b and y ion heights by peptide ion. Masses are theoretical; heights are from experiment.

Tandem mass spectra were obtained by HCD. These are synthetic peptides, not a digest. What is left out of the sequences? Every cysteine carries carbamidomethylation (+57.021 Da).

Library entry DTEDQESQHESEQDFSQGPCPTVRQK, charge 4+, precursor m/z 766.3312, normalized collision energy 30
147.113 (4) [y1], 217.082 (100) [b2], 346.124 (16) [b3],
364.724 (16) [y6 2+], 431.272 (25) [y3], 444.740 (4) [y7 2+],
461.151 (20) [b4], 493.266 (39) [y8 2+], 521.777 (69) [y9 2+],
530.341 (8) [y4], 585.806 (19) [y10 2+], 589.210 (4) [b5],
600.226 (5) [b10 2+], 629.322 (52) [y11 2+], 631.389 (4) [y5],
702.856 (51) [y12 2+], 708.263 (5) [b12 2+], 710.660 (20) [y18 3+],
718.253 (11) [b6], 728.441 (95) [y6], 753.347 (10) [y19 3+],
760.370 (32) [y13 2+], 782.357 (34) [y20 3+], 824.399 (25) [y14 2+],
825.372 (41) [y21 3+], 868.058 (19) [y22 3+], 888.472 (18) [y7],
888.920 (12) [y15 2+], 906.400 (97) [y23 3+], 932.436 (37) [y16 2+],
949.414 (92) [y24 3+], 985.525 (48) [y8], 996.958 (28) [y17 2+],
1042.546 (70) [y9], 1065.487 (29) [y18 2+], 1070.402 (11) [b9],
1129.516 (9) [y19 2+], 1170.605 (11) [y10], 1173.032 (12) [y20 2+],
1257.637 (9) [y11]

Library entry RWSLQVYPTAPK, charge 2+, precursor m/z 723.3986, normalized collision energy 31
147.113 (18) [y1], 244.166 (100) [y2], 315.203 (14) [y3],
385.719 (4) [b6 2+], 430.220 (2) [b3], 467.251 (4) [b7 2+],
513.303 (24) [y5], 515.777 (2) [b8 2+], 543.304 (2) [b4],
566.301 (2) [b9 2+], 645.348 (5) [y11 2+], 671.362 (10) [b5],
676.366 (4) [y6], 770.431 (28) [b6], 933.494 (46) [b7],
1103.609 (6) [y10], 1131.595 (14) [b9], 1202.632 (54) [b10]

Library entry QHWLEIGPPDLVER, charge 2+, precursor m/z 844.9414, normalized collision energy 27
175.119 (14) [y1], 266.125 (36) [b2], 452.204 (29) [b3],
516.314 (21) [y4], 565.288 (4) [b4], 694.331 (14) [b5],
780.912 (11) [y13 2+], 807.415 (14) [b6], 825.446 (63) [y7],
864.436 (13) [b7], 882.468 (100) [y8], 995.552 (48) [y9],
1124.595 (44) [y10], 1237.679 (40) [y11], 1423.758 (43) [y12]

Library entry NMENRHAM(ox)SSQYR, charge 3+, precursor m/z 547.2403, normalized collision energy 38
175.119 (40) [y1], 246.091 (18) [b2], 320.656 (10) [y5 2+],
338.182 (13) [y2], 375.133 (8) [b3], 391.672 (21) [b6 2+],
394.174 (2) [y6 2+], 427.190 (8) [b7 2+], 429.692 (1) [y7 2+],
466.241 (20) [y3], 498.222 (9) [y8 2+], 500.708 (5) [b8 2+],
553.273 (41) [y4], 576.272 (6) [y9 2+], 633.294 (43) [y10 2+],
640.305 (100) [y5], 645.277 (19) [b5], 697.815 (56) [y11 2+],
763.335 (16) [y12 2+], 782.336 (12) [b6], 787.340 (15) [y6],
858.377 (11) [y7], 995.436 (8) [y8]

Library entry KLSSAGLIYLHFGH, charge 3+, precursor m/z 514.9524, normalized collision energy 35
156.077 (86) [y1], 213.098 (47) [y2], 242.186 (16) [b2],
249.116 (42) [y4 2+], 272.658 (1) [b6 2+], 305.658 (22) [y5 2+],
329.218 (4) [b3], 360.167 (91) [y3], 385.742 (1) [b8 2+],
387.190 (32) [y6 2+], 443.732 (14) [y7 2+], 467.274 (1) [b9 2+],
487.287 (5) [b5], 497.226 (100) [y4], 500.274 (3) [y8 2+],
528.785 (8) [y9 2+], 544.309 (40) [b6], 564.303 (9) [y10 2+],
592.345 (2) [b11 2+], 607.819 (3) [y11 2+], 610.310 (46) [y5],
651.336 (7) [y12 2+], 657.393 (71) [b7], 694.390 (1) [b13 2+],
707.878 (2) [y13 2+], 770.477 (31) [b8], 773.373 (72) [y6],
886.457 (26) [y7], 933.540 (10) [b9], 999.541 (4) [y8],
1046.625 (3) [b10], 1056.562 (10) [y9], 1127.600 (3) [y10]

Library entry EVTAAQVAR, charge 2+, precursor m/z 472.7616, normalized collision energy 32
175.119 (14) [y1], 229.118 (11) [b2], 237.145 (1) [y4 2+],
246.156 (12) [y2], 272.664 (2) [y5 2+], 308.182 (1) [y6 2+],
330.166 (2) [b3], 345.224 (19) [y3], 358.706 (1) [y7 2+],
473.283 (41) [y4], 544.320 (80) [y5], 615.357 (50) [y6],
699.367 (3) [b7], 716.405 (100) [y7], 815.473 (1) [y8]

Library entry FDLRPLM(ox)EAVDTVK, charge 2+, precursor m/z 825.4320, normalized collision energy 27
147.113 (12) [y1], 246.181 (6) [y2], 263.103 (1) [b2],
347.229 (15) [y3], 376.187 (1) [b3], 462.256 (6) [y4],
509.755 (2) [b8 2+], 532.288 (5) [b4], 545.273 (6) [b9 2+],
561.324 (1) [y5], 594.808 (3) [b10 2+], 632.361 (2) [y6],
652.321 (4) [b11 2+], 694.384 (100) [y12 2+], 702.845 (6) [b12 2+],
742.425 (1) [b6], 751.898 (2) [y13 2+], 752.379 (2) [b13 2+],
761.404 (1) [y7], 889.460 (1) [b7], 1018.503 (2) [b8],
1089.540 (4) [b9], 1188.608 (3) [b10], 1303.635 (7) [b11],
1404.683 (3) [b12], 1503.751 (5) [b13]

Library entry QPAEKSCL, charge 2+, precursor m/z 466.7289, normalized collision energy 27
132.102 (36) [y1], 292.133 (30) [y2], 354.173 (11) [y6 2+],
379.165 (14) [y3], 401.182 (69) [b7 2+], 402.700 (23) [y7 2+],
507.260 (52) [y4], 636.302 (35) [y5], 641.325 (7) [b6],
707.339 (100) [y6], 801.356 (7) [b7], 804.392 (5) [y7]

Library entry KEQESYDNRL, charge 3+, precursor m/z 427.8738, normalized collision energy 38
132.102 (4) [y1], 258.145 (17) [b2], 288.203 (40) [y2],
386.203 (15) [b3], 402.246 (100) [y3], 515.246 (6) [b4],
517.273 (82) [y4], 602.278 (8) [b5], 680.336 (30) [y5],
767.368 (7) [y6]

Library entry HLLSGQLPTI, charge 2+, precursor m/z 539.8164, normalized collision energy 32
132.102 (12) [y1], 233.150 (29) [y2], 251.150 (35) [b2],
318.677 (4) [b6 2+], 330.202 (86) [y3], 364.234 (14) [b3],
423.745 (2) [b8 2+], 443.286 (4) [y4], 451.266 (7) [b4],
508.288 (7) [b5], 636.346 (100) [b6], 749.430 (97) [b7],
947.531 (6) [b9]

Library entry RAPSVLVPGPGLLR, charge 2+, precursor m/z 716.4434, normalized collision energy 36
175.119 (72) [y1], 228.146 (24) [b2], 288.203 (6) [y2],
362.229 (2) [b7 2+], 401.287 (2) [y3], 412.230 (4) [b4],
511.299 (9) [b5], 555.361 (7) [y5], 612.383 (4) [y6],
624.383 (24) [b6], 709.436 (93) [y7], 723.451 (100) [b7],
808.504 (20) [y8], 877.525 (25) [b9], 921.588 (28) [y9],
1020.656 (10) [y10], 1031.600 (21) [b11], 1107.688 (9) [y11],
1144.684 (14) [b12], 1204.741 (86) [y12], 1257.768 (16) [b13],
1275.778 (49) [y13]

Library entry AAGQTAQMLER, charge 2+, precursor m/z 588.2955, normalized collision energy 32
143.081 (21) [b2], 175.119 (28) [y1], 200.103 (6) [b3],
304.162 (9) [y2], 417.246 (9) [y3], 429.209 (6) [b5],
500.246 (8) [b6], 548.286 (25) [y4], 676.345 (32) [y5],
747.382 (57) [y6], 848.429 (100) [y7], 976.488 (7) [y8],
1033.510 (29) [y9]